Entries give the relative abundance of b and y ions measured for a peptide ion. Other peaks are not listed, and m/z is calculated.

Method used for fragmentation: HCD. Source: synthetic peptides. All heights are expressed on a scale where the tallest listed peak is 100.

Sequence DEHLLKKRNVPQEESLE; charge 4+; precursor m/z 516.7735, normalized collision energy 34
pic 148.060 intensité 100.0 [y1] / pic 245.077 intensité 4.0 [b2] / pic 261.145 intensité 7.7 [y2] / pic 382.136 intensité 12.8 [b3] / pic 411.907 intensité 0.6 [b10^3+] / pic 444.258 intensité 2.1 [b11^3+]
pic 486.944 intensité 5.5 [b12^3+] / pic 495.220 intensité 8.5 [b4] / pic 523.958 intensité 1.5 [y13^3+] / pic 529.958 intensité 18.7 [b13^3+] / pic 567.823 intensité 1.0 [b9^2+] / pic 572.972 intensité 15.4 [b14^3+]
pic 601.983 intensité 15.5 [b15^3+] / pic 608.304 intensité 3.9 [b5] / pic 617.357 intensité 10.2 [b10^2+] / pic 639.678 intensité 1.5 [b16^3+] / pic 665.883 intensité 2.7 [b11^2+] / pic 729.912 intensité 12.2 [b12^2+]
pic 736.399 intensité 1.0 [b6] / pic 794.434 intensité 9.1 [b13^2+] / pic 858.955 intensité 8.8 [b14^2+] / pic 902.471 intensité 13.9 [b15^2+] / pic 1233.706 intensité 1.4 [b10]

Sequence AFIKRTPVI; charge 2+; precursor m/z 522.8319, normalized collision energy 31
pic 132.102 intensité 10.4 [y1] / pic 219.113 intensité 72.3 [b2] / pic 231.170 intensité 2.5 [y2] / pic 328.223 intensité 10.7 [y3] / pic 332.197 intensité 6.5 [b3] / pic 357.237 intensité 10.2 [y6^2+]
pic 359.224 intensité 4.3 [b6^2+] / pic 413.779 intensité 51.5 [y7^2+] / pic 429.271 intensité 5.8 [y4] / pic 457.285 intensité 34.9 [b8^2+] / pic 487.313 intensité 43.7 [y8^2+] / pic 585.372 intensité 31.1 [y5]
pic 616.393 intensité 6.6 [b5] / pic 713.467 intensité 100.0 [y6] / pic 717.441 intensité 14.6 [b6] / pic 826.551 intensité 92.9 [y7] / pic 913.562 intensité 11.4 [b8] / pic 973.619 intensité 4.2 [y8]

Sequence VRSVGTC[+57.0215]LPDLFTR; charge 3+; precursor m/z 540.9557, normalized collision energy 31
pic 175.119 intensité 3.4 [y1] / pic 276.167 intensité 2.0 [y2] / pic 326.177 intensité 7.4 [y5^2+] / pic 374.703 intensité 35.0 [y6^2+] / pic 380.692 intensité 3.7 [b7^2+] / pic 423.235 intensité 9.4 [y3]
pic 431.245 intensité 1.6 [y7^2+] / pic 437.234 intensité 1.5 [b8^2+] / pic 442.277 intensité 1.7 [b4] / pic 499.299 intensité 3.2 [b5] / pic 536.319 intensité 21.6 [y4] / pic 600.346 intensité 9.1 [b6]
pic 651.346 intensité 15.4 [y5] / pic 748.399 intensité 100.0 [y6] / pic 760.377 intensité 36.8 [b7] / pic 861.483 intensité 5.0 [y7] / pic 873.461 intensité 14.2 [b8] / pic 1085.541 intensité 0.8 [b10]

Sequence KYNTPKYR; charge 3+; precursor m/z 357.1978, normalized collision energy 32
pic 136.074 intensité 95.2 [Imm-Y] / pic 175.119 intensité 49.5 [y1] / pic 282.169 intensité 22.2 [y4^2+] / pic 332.692 intensité 12.7 [y5^2+] / pic 338.182 intensité 43.6 [y2] / pic 389.714 intensité 5.4 [y6^2+]
pic 466.277 intensité 34.9 [y3] / pic 471.246 intensité 17.6 [y7^2+] / pic 563.330 intensité 100.0 [y4] / pic 664.378 intensité 34.5 [y5] / pic 778.421 intensité 27.6 [y6]

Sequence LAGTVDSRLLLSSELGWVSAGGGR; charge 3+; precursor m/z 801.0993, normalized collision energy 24
pic 175.119 intensité 0.7 [y1] / pic 185.128 intensité 1.0 [b2] / pic 242.150 intensité 0.6 [b3] / pic 289.162 intensité 0.6 [y3] / pic 346.183 intensité 1.6 [y4] / pic 395.204 intensité 0.6 [y8^2+]
pic 417.220 intensité 2.0 [y5] / pic 504.252 intensité 7.5 [y6] / pic 513.801 intensité 0.6 [b10^2+] / pic 570.343 intensité 0.6 [b11^2+] / pic 588.294 intensité 0.6 [y12^2+] / pic 603.321 intensité 5.9 [y7]
pic 613.859 intensité 0.6 [b12^2+] / pic 631.810 intensité 0.6 [y13^2+] / pic 688.352 intensité 0.5 [y14^2+] / pic 721.896 intensité 2.5 [b14^2+] / pic 744.894 intensité 0.5 [y15^2+] / pic 778.438 intensité 2.3 [b15^2+]
pic 789.400 intensité 5.3 [y8] / pic 800.426 intensité 22.6 [b8] / pic 801.436 intensité 100.0 [y16^2+] / pic 806.949 intensité 1.9 [b16^2+] / pic 846.422 intensité 9.3 [y9] / pic 879.487 intensité 0.7 [y17^2+]
pic 899.989 intensité 1.3 [b17^2+] / pic 913.510 intensité 1.0 [b9] / pic 949.523 intensité 1.2 [b18^2+] / pic 959.506 intensité 2.7 [y10] / pic 980.516 intensité 1.2 [y19^2+] / pic 1026.594 intensité 1.5 [b10]
pic 1030.050 intensité 0.7 [y20^2+] / pic 1080.574 intensité 0.9 [y21^2+] / pic 1085.579 intensité 0.5 [b22^2+] / pic 1088.548 intensité 1.5 [y11] / pic 1109.085 intensité 1.9 [y22^2+] / pic 1139.678 intensité 2.1 [b11]
pic 1175.580 intensité 0.5 [y12] / pic 1226.710 intensité 0.7 [b12] / pic 1262.612 intensité 0.6 [y13] / pic 1442.785 intensité 1.0 [b14] / pic 1612.891 intensité 0.9 [b16]

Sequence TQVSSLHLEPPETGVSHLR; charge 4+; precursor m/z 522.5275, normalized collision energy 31
pic 175.119 intensité 12.6 [y1] / pic 213.135 intensité 6.9 [y3^2+] / pic 230.114 intensité 67.4 [b2] / pic 256.651 intensité 13.3 [y4^2+] / pic 288.203 intensité 10.3 [y2] / pic 306.185 intensité 4.0 [y5^2+]
pic 329.182 intensité 6.7 [b3] / pic 334.696 intensité 11.1 [y6^2+] / pic 364.865 intensité 7.2 [y10^3+] / pic 385.219 intensité 29.4 [y7^2+] / pic 425.262 intensité 12.7 [y3] / pic 491.260 intensité 3.9 [y13^3+]
pic 498.261 intensité 22.1 [b9^2+] / pic 498.267 intensité 22.1 [y9^2+] / pic 512.294 intensité 64.5 [y4] / pic 546.788 intensité 100.0 [b10^2+] / pic 546.793 intensité 100.0 [y10^2+] / pic 557.965 intensité 2.9 [y15^3+]
pic 586.976 intensité 14.5 [y16^3+] / pic 611.362 intensité 15.0 [y5] / pic 619.999 intensité 22.1 [y17^3+] / pic 668.384 intensité 45.8 [y6] / pic 736.386 intensité 7.4 [y13^2+] / pic 769.432 intensité 48.3 [y7]
pic 879.960 intensité 8.0 [y16^2+] / pic 898.474 intensité 16.2 [y8] / pic 995.516 intensité 26.6 [b9] / pic 995.527 intensité 26.6 [y9] / pic 1092.568 intensité 13.1 [b10] / pic 1092.580 intensité 13.1 [y10]
pic 1221.622 intensité 2.8 [y11]

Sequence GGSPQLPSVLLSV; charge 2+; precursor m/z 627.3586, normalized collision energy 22
pic 118.086 intensité 4.1 [y1] / pic 202.082 intensité 2.9 [b3] / pic 205.118 intensité 43.9 [y2] / pic 299.135 intensité 0.6 [b4] / pic 318.202 intensité 7.8 [y3] / pic 427.194 intensité 8.9 [b5]
pic 431.286 intensité 4.0 [y4] / pic 530.355 intensité 0.8 [y5] / pic 540.278 intensité 76.6 [b6] / pic 617.387 intensité 2.1 [y6] / pic 637.330 intensité 2.6 [b7] / pic 714.440 intensité 100.0 [y7]
pic 724.362 intensité 0.6 [b8] / pic 823.431 intensité 6.3 [b9] / pic 827.524 intensité 9.7 [y8] / pic 936.515 intensité 16.8 [b10] / pic 955.582 intensité 0.3 [y9] / pic 1049.599 intensité 23.3 [b11]
pic 1052.635 intensité 3.8 [y10] / pic 1136.631 intensité 3.2 [b12]

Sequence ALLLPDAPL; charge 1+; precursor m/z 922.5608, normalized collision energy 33
pic 132.102 intensité 0.3 [y1] / pic 185.128 intensité 51.7 [b2] / pic 229.155 intensité 100.0 [y2] / pic 298.213 intensité 97.9 [b3] / pic 300.192 intensité 27.4 [y3] / pic 411.297 intensité 6.8 [b4]
pic 415.219 intensité 1.4 [y4] / pic 508.349 intensité 0.5 [b5] / pic 512.271 intensité 51.3 [y5] / pic 623.376 intensité 0.9 [b6] / pic 625.356 intensité 8.0 [y6] / pic 694.413 intensité 3.2 [b7]
pic 791.466 intensité 0.4 [b8]

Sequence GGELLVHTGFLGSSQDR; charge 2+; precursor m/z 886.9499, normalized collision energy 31
pic 175.119 intensité 30.8 [y1] / pic 244.093 intensité 31.1 [b3] / pic 357.177 intensité 47.2 [b4] / pic 470.261 intensité 33.0 [b5] / pic 569.329 intensité 11.7 [b6] / pic 592.269 intensité 5.2 [y5]
pic 602.789 intensité 45.0 [y11^2+] / pic 649.290 intensité 19.3 [y6] / pic 652.323 intensité 12.3 [y12^2+] / pic 706.388 intensité 15.5 [b7] / pic 708.865 intensité 8.4 [y13^2+] / pic 762.374 intensité 14.7 [y7]
pic 765.407 intensité 9.5 [y14^2+] / pic 807.436 intensité 31.7 [b8] / pic 829.928 intensité 5.5 [y15^2+] / pic 858.439 intensité 5.0 [y16^2+] / pic 909.442 intensité 11.0 [y8] / pic 966.464 intensité 56.1 [y9]
pic 1011.526 intensité 7.4 [b10] / pic 1067.512 intensité 70.7 [y10] / pic 1204.571 intensité 100.0 [y11] / pic 1303.639 intensité 39.4 [y12] / pic 1416.723 intensité 14.1 [y13] / pic 1598.781 intensité 5.6 [b16]